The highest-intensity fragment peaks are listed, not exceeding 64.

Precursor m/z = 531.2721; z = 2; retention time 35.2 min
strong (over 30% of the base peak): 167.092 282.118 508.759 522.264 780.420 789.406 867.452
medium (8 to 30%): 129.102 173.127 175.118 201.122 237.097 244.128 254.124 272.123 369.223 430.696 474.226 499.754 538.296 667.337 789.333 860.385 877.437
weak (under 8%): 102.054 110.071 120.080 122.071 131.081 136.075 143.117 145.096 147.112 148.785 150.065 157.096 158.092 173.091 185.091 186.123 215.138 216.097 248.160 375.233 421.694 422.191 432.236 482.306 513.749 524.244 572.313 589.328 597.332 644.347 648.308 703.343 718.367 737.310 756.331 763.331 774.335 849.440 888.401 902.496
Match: H[Carbamidomethyl]SLEYSLR (leaning, 65%); else [Carbamidomethyl]-HSLEYSLR (doubtful, 25%)
Organism: Homo sapiens
Assigned peaks, taking the likeliest candidate:
175.118  y1
375.233  y3
538.296  y4
667.337  y5
780.420  y6
867.452  y7
282.118  b2
524.244  b4
774.335  b6
158.092  y1-NH3
849.440  y7-H2O
756.331  b6-H2O
167.092  a1
254.124  a2
522.264  parent-H2O^2+
173.127  internal-SL-CO
201.122  internal-SL
102.054  imm E
110.071  imm H
136.075  imm Y

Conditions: Derived from Homo sapiens. Enzymatic digestion was performed using trypsin. Setup: Orbitrap Fusion Lumos, HCD.